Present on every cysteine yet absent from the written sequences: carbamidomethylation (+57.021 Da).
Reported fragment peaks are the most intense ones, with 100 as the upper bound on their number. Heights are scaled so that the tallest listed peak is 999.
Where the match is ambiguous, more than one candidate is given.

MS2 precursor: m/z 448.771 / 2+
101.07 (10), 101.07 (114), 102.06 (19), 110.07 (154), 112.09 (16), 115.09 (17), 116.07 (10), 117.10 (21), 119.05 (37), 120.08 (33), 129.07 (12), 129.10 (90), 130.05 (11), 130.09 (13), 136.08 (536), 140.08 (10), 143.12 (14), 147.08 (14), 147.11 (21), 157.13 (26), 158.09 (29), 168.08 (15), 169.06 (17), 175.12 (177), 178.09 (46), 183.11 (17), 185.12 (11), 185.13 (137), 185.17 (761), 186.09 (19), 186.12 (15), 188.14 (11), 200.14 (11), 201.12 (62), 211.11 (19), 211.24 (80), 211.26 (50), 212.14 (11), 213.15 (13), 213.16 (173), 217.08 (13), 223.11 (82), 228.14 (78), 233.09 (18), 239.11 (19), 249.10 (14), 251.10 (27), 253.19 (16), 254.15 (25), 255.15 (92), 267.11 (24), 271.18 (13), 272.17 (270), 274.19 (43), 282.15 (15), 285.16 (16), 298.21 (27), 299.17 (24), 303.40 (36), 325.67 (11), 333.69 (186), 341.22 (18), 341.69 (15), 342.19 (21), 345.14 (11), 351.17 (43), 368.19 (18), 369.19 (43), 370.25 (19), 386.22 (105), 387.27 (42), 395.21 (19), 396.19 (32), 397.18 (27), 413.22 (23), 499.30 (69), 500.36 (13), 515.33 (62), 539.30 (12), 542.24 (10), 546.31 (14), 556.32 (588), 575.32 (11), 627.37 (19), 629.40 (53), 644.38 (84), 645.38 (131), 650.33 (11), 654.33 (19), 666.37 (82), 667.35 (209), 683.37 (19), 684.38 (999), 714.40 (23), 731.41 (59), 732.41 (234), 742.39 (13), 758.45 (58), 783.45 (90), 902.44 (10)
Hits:
1. LVQGLNPR | 99%
Chemical formula: C39H69N13O11; Theoretical neutral mass: 895.5240 Da; Share of listed intensity explained: 54%; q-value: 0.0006; Measured neutral mass: 895.527 Da; Peptide ends: one end was not made by the enzyme
Annotated peaks: 175.12 y1 | 272.17 y2 | 386.22 y3 | 499.30 y4 | 556.32 y5 | 684.38 y6 | 783.45 y7 | 213.16 b2 | 341.22 b3 | 158.09 y1-NH3 | 255.15 y2-NH3 | 369.19 y3-NH3 | 539.30 y5-NH3 | 667.35 y6-NH3 | 185.17 a2 | 186.09 internal QG | 200.14 internal VQ-CO | 228.14 internal VQ | 285.16 internal VQG | 299.17 internal QGL | 413.22 internal QGLN | 101.07 imm. Q | 112.09 imm. R-NH3

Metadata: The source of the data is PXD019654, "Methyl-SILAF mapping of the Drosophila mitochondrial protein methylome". The biological source of the sample is Drosophila melanogaster. enzyme=trypsin. The peptide ions were fragmented by HCD.